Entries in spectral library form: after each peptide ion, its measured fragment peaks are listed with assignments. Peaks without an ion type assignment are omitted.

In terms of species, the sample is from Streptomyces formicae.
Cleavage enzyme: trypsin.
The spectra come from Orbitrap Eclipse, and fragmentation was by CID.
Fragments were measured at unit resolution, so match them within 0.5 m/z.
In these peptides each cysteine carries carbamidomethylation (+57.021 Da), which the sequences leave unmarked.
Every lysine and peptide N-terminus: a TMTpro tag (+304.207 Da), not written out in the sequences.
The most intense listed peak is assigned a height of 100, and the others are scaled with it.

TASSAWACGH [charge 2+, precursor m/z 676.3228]
213.1 10 y2
355.1 3 y3-H2O
373.1 30 y3
406.2 5 b1
444.2 30 y4
477.3 6 b2
630.2 15 y5
651.4 14 b4
667.4 36 prec-H2O++
701.3 7 y6
704.4 4 b5-H2O
722.5 39 b5
788.4 3 y7
875.3 6 y8
880.5 10 a6
908.5 50 b6
909.4 6 b6 M+1
946.3 10 y9
979.6 66 b7
1111.6 3 a8
1139.5 55 b8
1140.5 3 b8 M+1
1196.6 100 b9
1197.5 19 b9 M+1
Assignment confidence: 0.99